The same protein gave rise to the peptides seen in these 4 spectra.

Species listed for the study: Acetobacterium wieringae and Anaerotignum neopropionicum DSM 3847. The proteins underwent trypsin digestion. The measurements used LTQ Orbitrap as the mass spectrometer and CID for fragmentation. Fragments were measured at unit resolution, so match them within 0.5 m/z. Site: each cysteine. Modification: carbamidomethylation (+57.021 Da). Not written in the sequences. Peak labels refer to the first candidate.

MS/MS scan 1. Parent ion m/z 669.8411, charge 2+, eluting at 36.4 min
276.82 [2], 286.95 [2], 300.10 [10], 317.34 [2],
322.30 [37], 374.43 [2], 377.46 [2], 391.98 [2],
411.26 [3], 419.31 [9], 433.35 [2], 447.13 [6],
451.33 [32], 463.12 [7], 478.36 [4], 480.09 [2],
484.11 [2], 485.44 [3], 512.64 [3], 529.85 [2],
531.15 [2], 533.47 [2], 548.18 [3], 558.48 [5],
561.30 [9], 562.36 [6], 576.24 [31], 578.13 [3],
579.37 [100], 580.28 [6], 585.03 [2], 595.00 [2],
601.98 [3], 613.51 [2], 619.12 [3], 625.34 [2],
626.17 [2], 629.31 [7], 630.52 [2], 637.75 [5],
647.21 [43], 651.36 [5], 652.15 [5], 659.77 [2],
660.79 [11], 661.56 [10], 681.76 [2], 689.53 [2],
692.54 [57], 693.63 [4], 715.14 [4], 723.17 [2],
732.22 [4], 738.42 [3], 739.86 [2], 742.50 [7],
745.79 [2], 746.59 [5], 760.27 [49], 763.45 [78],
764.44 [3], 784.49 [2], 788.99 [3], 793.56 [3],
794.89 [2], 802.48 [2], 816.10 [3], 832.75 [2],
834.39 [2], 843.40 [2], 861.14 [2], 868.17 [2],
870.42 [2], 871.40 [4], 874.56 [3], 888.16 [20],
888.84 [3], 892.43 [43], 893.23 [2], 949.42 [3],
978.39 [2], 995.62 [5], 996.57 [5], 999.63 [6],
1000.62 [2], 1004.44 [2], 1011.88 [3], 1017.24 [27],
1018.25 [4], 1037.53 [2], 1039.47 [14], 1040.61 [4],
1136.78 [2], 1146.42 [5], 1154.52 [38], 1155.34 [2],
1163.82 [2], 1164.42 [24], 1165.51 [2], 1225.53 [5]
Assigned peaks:
ion	m/z
y2 +FR	322.30
y3 +E	451.33
y4 +Q	579.37
y5 +I	692.54
y6 +A	763.45
y7 +E	892.43
y8 +F	1039.47
y9 +D	1154.52
y10 +A	1225.53
b3 +LAD	300.10
b4 +F	447.13
b5 +E	576.24
b6 +A	647.21
b7 +I	760.27
b8 +Q	888.16
b9 +E	1017.24
b10 +F	1164.42
y4-H2O	561.30
b6-H2O	629.31
b8-NH3	871.40
b10-H2O	1146.42
a4	419.31
parent-H2O(2+)	660.79
y4 13C	580.28
y5 13C	693.63
y6 13C	764.44
y7 13C	893.23
b9 13C	1018.25
y8 13C	1040.61
y9 13C	1155.34
b10 13C	1165.51
Candidate peptides: {"LADFEAIQEFR": "almost certain"}

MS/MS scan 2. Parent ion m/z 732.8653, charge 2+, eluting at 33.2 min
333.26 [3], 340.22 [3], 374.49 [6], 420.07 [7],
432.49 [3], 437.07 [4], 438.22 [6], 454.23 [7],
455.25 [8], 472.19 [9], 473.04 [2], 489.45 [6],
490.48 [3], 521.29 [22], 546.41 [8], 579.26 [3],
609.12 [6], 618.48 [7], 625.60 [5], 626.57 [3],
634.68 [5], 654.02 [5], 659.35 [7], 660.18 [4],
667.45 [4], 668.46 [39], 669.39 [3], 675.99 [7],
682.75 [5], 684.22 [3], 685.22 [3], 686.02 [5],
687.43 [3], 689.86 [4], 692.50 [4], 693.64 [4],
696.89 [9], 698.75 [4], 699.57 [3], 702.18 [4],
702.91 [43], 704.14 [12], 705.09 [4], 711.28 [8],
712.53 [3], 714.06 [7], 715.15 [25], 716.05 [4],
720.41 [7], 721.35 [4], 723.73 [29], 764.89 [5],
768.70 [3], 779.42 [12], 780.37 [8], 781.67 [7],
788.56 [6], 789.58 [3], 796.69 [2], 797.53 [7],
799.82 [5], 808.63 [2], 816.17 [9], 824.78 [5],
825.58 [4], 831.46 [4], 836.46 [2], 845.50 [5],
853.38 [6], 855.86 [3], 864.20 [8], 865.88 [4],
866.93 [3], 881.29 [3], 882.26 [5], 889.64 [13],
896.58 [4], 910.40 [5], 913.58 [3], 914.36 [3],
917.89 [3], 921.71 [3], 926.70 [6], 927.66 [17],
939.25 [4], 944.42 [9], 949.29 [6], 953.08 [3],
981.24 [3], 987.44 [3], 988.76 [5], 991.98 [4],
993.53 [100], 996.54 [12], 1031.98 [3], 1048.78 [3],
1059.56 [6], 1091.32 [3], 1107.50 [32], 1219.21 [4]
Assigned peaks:
ion	m/z
y4	521.29
y5 +F	668.46
y8 +PDI	993.53
y9 +N	1107.50
b5	472.19
b7 +PD	684.22
b9 +IF	944.42
b4-H2O	340.22
b5-H2O	454.23
b5-NH3	455.25
b8-H2O	779.42
parent-H2O(2+)	723.73
b5 13C	473.04
y5 13C	669.39
Candidate peptides: {"GTAQNPDIFFQAR": "almost certain"}

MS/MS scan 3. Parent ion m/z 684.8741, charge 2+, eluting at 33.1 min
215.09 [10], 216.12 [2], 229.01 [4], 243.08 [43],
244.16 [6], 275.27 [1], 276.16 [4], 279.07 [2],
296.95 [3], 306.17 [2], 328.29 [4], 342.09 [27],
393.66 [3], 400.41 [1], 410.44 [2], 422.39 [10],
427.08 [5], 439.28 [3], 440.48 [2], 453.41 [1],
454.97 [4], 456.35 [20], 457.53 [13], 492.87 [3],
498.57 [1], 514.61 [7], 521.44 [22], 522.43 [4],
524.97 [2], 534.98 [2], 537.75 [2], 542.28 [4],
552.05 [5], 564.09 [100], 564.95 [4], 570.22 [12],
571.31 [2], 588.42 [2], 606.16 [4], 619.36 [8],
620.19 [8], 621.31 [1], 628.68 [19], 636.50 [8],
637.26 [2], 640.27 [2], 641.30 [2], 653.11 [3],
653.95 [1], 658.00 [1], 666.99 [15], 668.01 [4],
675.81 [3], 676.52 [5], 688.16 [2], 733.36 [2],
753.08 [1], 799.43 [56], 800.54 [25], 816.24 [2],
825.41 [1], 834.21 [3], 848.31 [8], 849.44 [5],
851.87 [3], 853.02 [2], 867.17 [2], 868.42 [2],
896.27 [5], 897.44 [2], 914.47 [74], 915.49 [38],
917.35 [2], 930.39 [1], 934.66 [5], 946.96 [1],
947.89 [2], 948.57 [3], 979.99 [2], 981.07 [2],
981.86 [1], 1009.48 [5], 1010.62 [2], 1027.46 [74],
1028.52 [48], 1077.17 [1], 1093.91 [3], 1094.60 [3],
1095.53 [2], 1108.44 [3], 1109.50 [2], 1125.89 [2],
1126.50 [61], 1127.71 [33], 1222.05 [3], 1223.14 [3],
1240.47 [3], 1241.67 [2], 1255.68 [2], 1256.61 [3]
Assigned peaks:
ion	m/z
y3 +FKK	422.39
y4 +V	521.44
y5 +D	636.50
y6 +Y	799.43
y7 +D	914.47
y8 +I	1027.46
y9 +V	1126.50
y9(2+)	564.09
y10(2+) +E	628.68
b2 +IE	243.08
b3 +V	342.09
b5 +ID	570.22
b7 +YD	848.31
b9 +VF	1094.60
y8-H2O	1009.48
a2	215.09
a5	542.28
y5-NH3 or y10-H2O(2+)	619.36
y4 13C	522.43
b5 13C	571.31
y6 13C	800.54
b7 13C	849.44
y7 13C	915.49
y8-H2O 13C	1010.62
y8 13C	1028.52
b9 13C	1095.53
Candidate peptides: {"IEVIDYDVFKK": "almost certain"}

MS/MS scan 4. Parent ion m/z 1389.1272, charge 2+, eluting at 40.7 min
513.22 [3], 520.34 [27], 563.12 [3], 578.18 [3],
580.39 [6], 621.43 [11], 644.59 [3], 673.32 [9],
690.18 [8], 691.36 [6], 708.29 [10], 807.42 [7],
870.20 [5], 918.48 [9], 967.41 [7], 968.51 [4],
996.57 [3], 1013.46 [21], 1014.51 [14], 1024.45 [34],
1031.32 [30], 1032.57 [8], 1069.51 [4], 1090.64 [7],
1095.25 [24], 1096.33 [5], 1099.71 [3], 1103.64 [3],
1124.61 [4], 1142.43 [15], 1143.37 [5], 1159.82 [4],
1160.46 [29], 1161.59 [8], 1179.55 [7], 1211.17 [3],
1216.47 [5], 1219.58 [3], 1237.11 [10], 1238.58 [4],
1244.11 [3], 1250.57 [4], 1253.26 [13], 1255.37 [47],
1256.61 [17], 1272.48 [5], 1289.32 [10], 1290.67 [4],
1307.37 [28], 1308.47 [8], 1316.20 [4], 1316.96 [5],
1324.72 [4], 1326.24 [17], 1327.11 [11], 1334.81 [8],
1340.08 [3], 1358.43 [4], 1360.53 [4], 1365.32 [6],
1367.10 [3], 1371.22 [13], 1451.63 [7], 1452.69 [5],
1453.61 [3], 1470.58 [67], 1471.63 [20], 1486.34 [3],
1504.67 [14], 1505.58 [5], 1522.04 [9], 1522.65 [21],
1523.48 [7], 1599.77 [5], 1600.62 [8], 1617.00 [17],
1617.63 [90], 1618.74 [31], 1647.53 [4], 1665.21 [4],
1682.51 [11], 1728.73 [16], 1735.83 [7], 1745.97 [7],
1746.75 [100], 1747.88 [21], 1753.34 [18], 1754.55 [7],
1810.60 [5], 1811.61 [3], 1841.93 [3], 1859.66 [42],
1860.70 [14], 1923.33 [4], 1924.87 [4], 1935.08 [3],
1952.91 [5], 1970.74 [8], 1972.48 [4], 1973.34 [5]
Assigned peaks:
ion	m/z
y4	520.34
y5 +T	621.43
y7 +GE	807.42
y8 +C	967.41
y9 +G	1024.45
y10 +A	1095.25
y11 +C	1255.37
y12 +A	1326.24
y14 +SG	1470.58
y15 +F	1617.63
y16 +E	1746.75
y17 +L	1859.66
y21(2+)	1179.55
y22(2+) +F	1253.26
y23(2+) +Q	1316.96
y24(2+) +S	1360.53
b6	708.29
b8 +PL	918.48
b9 +L	1031.32
b10 +E	1160.46
b11 +F	1307.37
b13 +SG	1451.63
b14 +A	1522.65
b15 +C	1682.51
b17 +AG	1810.60
b18 +C	1970.74
y15-NH3	1600.62
y16-H2O	1728.73
b5-NH3	563.12
b6-H2O	690.18
b9-H2O	1013.46
b10-H2O	1142.43
b11-H2O	1289.32
b14-H2O	1504.67
y8 13C	968.51
b9-H2O 13C	1014.51
y10 13C	1096.33
b10 13C	1161.59
b11 13C	1308.47
y12 13C	1327.11
b13 13C	1452.69
y14 13C	1471.63
b14 13C	1523.48
y15 13C	1618.74
y16 13C	1747.88
b17 13C	1811.61
y17 13C	1860.70
Candidate peptides: {"GSQFCQPLLEFSGACAGCGETPYIK": "almost certain"}

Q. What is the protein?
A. Pyruvate:ferredoxin oxidoreductase (nifJ, A0A1F2PLS7, Acetobacterium wieringae).

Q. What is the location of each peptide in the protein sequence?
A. IEVIDYDVFKK (183-193), LADFEAIQEFR (194-204), GTAQNPDIFFQAR (217-229), GSQFCQPLLEFSGACAGCGETPYIK (797-821).

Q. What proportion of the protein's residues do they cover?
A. A total of 60 of 1174 residues (5%).